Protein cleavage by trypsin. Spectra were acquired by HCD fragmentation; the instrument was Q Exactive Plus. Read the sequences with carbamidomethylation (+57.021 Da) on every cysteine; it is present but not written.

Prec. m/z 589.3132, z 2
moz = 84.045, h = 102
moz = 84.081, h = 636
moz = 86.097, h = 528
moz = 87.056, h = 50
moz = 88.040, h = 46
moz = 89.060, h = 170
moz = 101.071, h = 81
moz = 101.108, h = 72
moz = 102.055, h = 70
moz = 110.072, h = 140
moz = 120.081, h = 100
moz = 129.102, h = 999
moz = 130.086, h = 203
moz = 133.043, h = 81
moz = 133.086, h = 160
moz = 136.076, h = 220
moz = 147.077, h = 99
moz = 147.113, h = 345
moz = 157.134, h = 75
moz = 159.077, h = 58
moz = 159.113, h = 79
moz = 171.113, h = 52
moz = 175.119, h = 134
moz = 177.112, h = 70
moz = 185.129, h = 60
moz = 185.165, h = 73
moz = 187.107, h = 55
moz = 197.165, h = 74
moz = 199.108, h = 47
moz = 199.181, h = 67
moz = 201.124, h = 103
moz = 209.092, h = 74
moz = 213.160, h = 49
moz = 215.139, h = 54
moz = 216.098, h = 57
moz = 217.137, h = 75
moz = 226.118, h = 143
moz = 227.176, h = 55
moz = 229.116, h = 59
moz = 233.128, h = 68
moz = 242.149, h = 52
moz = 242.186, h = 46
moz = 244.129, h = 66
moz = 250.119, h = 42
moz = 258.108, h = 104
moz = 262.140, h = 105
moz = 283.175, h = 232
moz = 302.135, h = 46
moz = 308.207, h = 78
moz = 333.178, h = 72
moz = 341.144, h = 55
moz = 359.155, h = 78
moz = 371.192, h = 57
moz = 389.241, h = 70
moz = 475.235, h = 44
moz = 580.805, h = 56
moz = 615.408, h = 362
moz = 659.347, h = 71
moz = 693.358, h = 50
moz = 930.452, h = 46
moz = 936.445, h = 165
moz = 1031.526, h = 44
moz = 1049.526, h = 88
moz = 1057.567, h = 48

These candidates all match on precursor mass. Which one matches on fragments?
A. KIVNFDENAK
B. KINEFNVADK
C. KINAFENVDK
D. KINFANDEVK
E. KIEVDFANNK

Candidate B. Matched b and y fragment ions: 5 for A, 8 for B, 6 for C, 5 for D and 5 for E.

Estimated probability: 0.99
Peak labels:
  129.102 y1-H2O
  84.081 K-NH3 immonium
  86.097 L/I immonium
  147.113 y1
  130.086 y1-NH3
  936.445 y8
  262.140 y2
  84.045 E-H2O immonium
  120.081 F immonium
  1049.526 y9
  101.108 a1
  333.178 y3
  102.055 E immonium
  244.129 y2-H2O
  580.805 prec-NH3 2+
  693.358 y6
  87.056 N immonium
  88.040 D immonium
  242.186 b2
  1031.526 b9